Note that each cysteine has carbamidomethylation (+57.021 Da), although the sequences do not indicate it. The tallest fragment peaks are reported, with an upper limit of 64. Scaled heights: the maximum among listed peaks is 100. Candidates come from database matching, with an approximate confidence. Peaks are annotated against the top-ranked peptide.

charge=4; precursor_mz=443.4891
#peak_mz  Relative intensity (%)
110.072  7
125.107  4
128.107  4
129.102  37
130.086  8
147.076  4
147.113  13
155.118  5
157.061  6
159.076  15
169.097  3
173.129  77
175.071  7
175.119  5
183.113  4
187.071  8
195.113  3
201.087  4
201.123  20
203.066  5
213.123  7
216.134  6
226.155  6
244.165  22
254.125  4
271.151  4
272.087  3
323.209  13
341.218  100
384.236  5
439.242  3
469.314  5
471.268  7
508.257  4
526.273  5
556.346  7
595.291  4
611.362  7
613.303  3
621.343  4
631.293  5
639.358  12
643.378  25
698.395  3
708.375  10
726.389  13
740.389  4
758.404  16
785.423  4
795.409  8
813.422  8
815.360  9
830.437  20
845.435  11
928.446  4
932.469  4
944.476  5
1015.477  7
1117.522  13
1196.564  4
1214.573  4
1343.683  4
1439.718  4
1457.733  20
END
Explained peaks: 129.10 is y(1)-H2O, 130.09 is y(1)-NH3, 147.08 is int. SS-CO, 147.11 is y(1), 157.06 is int. SS-H2O, 159.08 is int. AS, 169.10 is int. PA, 173.13 is a(2), 175.07 is int. SS, 183.11 is b(2)-H2O, 195.11 is int. PP, 201.12 is b(2), 203.07 is int. SD, 216.13 is int. SK, 226.16 is y(2)-H2O, 244.17 is y(2), 271.15 is int. NR, 323.21 is y(3)-H2O, 341.22 is y(3), 384.24 is int. LNR, 439.24 is int. NRPA, 469.31 is y(4), 471.27 is int. SLNR, 556.35 is y(5), 643.38 is y(6), 740.39 is y(7)-H2O, 758.40 is y(7), 845.44 is y(8), 932.47 is y(9), 1343.68 is y(13), 1439.72 is y(14)-H2O, 1457.73 is y(14)
Sequence: LSLNRPASSSDSSKPPK (99%)
Calculated mass: 1769.9272 Da | Precursor error: +0.1 ppm | Matched intensity: 69% | Cleavages seen: 12 of 16 | Taxon: Spodoptera frugiperda | Residues the ladder does not order: L1-S2, R5-S8

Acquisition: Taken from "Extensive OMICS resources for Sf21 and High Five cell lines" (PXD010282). The study covers Spodoptera frugiperda and Trichoplusia ni. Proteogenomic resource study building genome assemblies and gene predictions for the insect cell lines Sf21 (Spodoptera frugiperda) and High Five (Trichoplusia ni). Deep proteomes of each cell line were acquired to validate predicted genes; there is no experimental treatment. The sample: strain: Sf21; material: cells; extract: tryptic peptides, high pH reversed-phase prefractionated; method: MaxQuant Andromeda peak list, HCD FTMS. The protease used was trypsin. Fragments with a clear isotope pattern were recalculated as singly charged ions.